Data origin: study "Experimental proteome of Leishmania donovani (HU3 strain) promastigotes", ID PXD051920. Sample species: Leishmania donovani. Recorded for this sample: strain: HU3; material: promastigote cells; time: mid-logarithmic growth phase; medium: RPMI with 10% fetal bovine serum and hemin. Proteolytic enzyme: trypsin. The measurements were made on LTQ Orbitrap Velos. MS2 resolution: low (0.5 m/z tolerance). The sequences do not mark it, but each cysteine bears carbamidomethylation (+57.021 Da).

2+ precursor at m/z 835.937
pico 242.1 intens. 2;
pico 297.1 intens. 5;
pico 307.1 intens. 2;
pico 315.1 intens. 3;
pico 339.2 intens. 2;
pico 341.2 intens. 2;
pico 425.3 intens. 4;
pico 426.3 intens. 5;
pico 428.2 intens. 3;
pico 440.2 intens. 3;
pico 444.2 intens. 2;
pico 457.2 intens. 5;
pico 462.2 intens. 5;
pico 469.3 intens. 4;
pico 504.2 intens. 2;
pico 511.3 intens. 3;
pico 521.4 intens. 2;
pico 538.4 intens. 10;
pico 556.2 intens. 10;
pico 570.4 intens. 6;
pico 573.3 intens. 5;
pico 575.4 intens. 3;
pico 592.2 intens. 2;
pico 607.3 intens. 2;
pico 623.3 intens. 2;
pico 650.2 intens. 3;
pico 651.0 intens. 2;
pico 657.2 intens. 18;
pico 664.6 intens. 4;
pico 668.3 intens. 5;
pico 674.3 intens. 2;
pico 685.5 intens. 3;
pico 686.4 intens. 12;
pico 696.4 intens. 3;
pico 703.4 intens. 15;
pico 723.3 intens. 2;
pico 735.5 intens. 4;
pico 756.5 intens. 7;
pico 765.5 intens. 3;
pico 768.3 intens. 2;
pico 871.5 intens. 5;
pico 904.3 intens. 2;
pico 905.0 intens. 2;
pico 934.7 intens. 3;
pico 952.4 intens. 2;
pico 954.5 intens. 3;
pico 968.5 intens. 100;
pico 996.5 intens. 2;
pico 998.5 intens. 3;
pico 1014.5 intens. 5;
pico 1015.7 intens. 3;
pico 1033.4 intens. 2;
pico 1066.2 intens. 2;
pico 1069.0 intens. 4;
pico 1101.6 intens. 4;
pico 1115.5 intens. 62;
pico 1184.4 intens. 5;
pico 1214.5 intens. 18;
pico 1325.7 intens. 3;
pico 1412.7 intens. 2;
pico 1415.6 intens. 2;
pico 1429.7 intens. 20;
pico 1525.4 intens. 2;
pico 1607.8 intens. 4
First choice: LQSQVFPDVSTFFR (confidence 0.99)
Modified residues: none
Elemental formula: C78H115N19O22
Backbone bonds with an ion: 9 of 13
Identified fragments: 469.3 -> y3, 570.4 -> y4, 657.2 -> y5, 756.5 -> y6, 871.5 -> y7, 968.5 -> y8, 1115.5 -> y9, 1214.5 -> y10, 1429.7 -> y12, 242.1 -> b2, 457.2 -> b4, 556.2 -> b5, 703.4 -> b6, 1014.5 -> b9, 1101.6 -> b10, 1325.7 -> y11-NH3, 1412.7 -> y12-NH3, 440.2 -> b4-NH3, 538.4 -> b5-H2O, 685.5 -> b6-H2O, 686.4 -> b6-NH3, 996.5 -> b9-H2O